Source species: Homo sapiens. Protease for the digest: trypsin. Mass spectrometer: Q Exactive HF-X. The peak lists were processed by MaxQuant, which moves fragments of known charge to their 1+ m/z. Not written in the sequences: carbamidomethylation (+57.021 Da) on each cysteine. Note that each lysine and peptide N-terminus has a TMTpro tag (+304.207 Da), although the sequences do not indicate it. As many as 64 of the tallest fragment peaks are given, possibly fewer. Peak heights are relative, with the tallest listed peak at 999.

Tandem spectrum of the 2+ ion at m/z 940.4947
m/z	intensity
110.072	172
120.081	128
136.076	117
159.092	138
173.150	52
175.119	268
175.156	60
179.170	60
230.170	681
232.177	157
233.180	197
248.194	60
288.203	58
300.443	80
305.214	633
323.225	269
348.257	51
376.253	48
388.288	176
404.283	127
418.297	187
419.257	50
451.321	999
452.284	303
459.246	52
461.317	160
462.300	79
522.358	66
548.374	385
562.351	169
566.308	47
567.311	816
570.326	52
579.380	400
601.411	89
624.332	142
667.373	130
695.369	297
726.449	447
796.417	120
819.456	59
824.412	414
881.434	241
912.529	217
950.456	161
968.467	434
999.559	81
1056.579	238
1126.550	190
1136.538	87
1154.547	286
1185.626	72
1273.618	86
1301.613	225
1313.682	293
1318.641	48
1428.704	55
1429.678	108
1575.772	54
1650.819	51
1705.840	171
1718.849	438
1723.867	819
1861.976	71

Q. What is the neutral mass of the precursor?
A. It comes to 1878.975 Da, via (m/z − 1.00728) × 2.

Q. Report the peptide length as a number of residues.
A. A total of 11 residues.

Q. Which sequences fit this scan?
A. FDGAEGSWFQK [99%]

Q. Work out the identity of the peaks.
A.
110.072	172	n/a
120.081	128	Imm-F
136.076	117	n/a
159.092	138	Imm-W
173.150	52	n/a
175.119	268	n/a
175.156	60	n/a
179.170	60	n/a
230.170	681	n/a
232.177	157	n/a
233.180	197	n/a
248.194	60	n/a
288.203	58	n/a
300.443	80	n/a
305.214	633	tag ion
323.225	269	n/a
348.257	51	n/a
376.253	48	n/a
388.288	176	n/a
404.283	127	n/a
418.297	187	n/a
419.257	50	n/a
451.321	999	y1
452.284	303	b1
459.246	52	n/a
461.317	160	n/a
462.300	79	n/a
522.358	66	n/a
548.374	385	n/a
562.351	169	y2-NH3
566.308	47	n/a
567.311	816	b2
570.326	52	n/a
579.380	400	y2
601.411	89	n/a
624.332	142	b3
667.373	130	a4
695.369	297	b4
726.449	447	y3
796.417	120	a5
819.456	59	n/a
824.412	414	b5
881.434	241	b6
912.529	217	y4
950.456	161	b7-H2O
968.467	434	b7
999.559	81	y5
1056.579	238	y6
1126.550	190	a8
1136.538	87	b8-H2O
1154.547	286	b8
1185.626	72	y7
1273.618	86	a9
1301.613	225	b9
1313.682	293	y9
1318.641	48	n/a
1428.704	55	y10
1429.678	108	b10
1575.772	54	n/a
1650.819	51	n/a
1705.840	171	n/a
1718.849	438	n/a
1723.867	819	n/a
1861.976	71	n/a

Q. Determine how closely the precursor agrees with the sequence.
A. Error in ppm: -0.7 (calculated m/z 940.4953).